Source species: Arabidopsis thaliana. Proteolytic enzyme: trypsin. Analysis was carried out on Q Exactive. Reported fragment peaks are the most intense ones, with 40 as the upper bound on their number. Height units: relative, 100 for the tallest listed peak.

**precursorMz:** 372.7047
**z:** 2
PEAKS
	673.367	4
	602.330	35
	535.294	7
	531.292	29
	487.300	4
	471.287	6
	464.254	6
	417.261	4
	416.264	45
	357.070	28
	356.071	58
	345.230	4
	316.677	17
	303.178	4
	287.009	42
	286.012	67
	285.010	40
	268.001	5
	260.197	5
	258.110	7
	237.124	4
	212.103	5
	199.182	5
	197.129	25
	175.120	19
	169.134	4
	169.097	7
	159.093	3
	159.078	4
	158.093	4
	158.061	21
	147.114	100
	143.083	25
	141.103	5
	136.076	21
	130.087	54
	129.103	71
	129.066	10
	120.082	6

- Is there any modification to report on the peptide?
  Negative.

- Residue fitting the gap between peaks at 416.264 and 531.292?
  The difference is 115.028, which corresponds to aspartate (D), residue mass 115.027.

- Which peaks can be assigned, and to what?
  175.120 = y_1 +R, 345.230 = y_3 +GI, 416.264 = y_4 +A, 531.292 = y_5 +D, 602.330 = y_6 +A, 673.367 = y_7 +A, 143.083 = b_2 +AA, 158.093 = y_1-17, 258.110 = AAD internal

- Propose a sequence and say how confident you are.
  AAADAGIR - confident, 99%